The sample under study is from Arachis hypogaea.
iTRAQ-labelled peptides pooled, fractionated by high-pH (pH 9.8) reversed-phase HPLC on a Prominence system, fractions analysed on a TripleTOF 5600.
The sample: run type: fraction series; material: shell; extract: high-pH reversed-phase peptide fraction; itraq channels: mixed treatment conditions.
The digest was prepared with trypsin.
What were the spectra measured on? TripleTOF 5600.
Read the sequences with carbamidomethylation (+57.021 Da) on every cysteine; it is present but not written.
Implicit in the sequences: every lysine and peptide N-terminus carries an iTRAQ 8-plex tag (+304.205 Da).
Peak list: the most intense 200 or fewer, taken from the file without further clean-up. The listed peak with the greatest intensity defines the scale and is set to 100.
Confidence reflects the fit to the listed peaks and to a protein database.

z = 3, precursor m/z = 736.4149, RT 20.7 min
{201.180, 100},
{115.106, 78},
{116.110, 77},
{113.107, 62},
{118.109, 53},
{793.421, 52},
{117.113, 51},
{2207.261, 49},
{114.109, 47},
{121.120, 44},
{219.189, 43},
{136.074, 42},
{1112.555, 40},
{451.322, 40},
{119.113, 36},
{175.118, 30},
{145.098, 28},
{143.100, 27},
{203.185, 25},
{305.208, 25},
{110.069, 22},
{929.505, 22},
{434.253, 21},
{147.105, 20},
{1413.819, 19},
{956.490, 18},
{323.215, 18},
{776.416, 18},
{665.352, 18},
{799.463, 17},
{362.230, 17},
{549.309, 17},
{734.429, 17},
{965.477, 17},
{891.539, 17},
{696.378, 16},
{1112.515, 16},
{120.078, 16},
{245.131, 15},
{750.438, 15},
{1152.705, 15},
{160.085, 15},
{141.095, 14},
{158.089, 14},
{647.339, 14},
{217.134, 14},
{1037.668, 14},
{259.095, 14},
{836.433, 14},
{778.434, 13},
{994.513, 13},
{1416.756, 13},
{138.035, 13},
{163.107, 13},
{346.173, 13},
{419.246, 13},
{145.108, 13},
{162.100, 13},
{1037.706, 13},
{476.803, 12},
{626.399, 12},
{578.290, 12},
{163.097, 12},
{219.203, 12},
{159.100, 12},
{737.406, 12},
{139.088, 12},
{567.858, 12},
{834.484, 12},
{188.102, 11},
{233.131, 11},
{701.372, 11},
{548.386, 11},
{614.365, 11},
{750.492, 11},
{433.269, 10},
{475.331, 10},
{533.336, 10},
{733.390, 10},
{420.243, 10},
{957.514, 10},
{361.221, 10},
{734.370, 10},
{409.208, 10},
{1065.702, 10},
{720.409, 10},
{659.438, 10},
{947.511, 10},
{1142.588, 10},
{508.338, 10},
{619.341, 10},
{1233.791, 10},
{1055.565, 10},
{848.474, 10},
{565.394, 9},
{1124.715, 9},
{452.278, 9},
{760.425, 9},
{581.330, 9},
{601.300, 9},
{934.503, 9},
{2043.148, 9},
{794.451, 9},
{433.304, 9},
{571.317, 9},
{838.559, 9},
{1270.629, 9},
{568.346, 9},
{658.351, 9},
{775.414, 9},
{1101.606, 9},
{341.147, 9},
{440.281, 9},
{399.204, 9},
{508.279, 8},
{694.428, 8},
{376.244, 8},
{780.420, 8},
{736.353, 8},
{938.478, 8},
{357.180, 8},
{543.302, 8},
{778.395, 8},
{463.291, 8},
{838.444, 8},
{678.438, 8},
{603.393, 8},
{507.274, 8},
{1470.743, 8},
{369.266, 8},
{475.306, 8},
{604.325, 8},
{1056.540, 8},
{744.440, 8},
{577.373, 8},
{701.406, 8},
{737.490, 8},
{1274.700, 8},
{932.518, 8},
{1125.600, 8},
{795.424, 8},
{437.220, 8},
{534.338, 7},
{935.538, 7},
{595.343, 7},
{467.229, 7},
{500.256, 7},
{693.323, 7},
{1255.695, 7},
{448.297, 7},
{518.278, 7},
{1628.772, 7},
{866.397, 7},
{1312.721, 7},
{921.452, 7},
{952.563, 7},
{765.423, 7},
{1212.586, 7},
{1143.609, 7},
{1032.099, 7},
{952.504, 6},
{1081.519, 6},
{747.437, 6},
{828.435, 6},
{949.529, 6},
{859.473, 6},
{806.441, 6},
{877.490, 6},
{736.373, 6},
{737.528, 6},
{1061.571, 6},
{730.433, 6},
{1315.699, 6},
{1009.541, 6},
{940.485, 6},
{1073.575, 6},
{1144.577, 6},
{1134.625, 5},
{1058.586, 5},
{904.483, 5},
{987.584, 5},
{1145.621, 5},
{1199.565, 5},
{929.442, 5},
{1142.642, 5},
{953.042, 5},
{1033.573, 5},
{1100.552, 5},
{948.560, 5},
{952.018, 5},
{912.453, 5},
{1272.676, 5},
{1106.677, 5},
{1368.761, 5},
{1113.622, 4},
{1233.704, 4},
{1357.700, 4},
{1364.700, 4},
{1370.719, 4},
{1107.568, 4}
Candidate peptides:
1. KTGGISVYPFTSSVR	secure, 99%
PTMs: only the fixed ones; Formula: C86[13C]14H163N25[15N]2O28; Theoretical neutral mass: 2206.2571 Da; Cleavages seen: 12 of 14; Order taken from the database: T11-S12, S13-V14
Ions assigned: {"113.107": "reporter", "114.109": "reporter", "115.106": "reporter", "116.110": "reporter", "117.113": "reporter", "118.109": "reporter", "119.113": "reporter", "121.120": "reporter", "136.074": "Imm-Y", "175.118": "y1", "361.221": "y3", "369.266": "b1++", "448.297": "b3++", "476.803": "b4++", "549.309": "y5", "567.858": "b6-H2O++", "568.346": "b6-NH3++", "619.341": "y11-H2O++", "626.399": "b7++", "696.378": "y6", "730.433": "p-H2O+++", "775.414": "y7-H2O", "793.421": "y7", "838.559": "b2", "938.478": "y8-H2O", "956.490": "y8", "1055.565": "y9", "1065.702": "b5", "1142.588": "y10", "1152.705": "b6", "1233.791": "b7-H2O", "1255.695": "y11", "1470.743": "y14", "2207.261": "p"}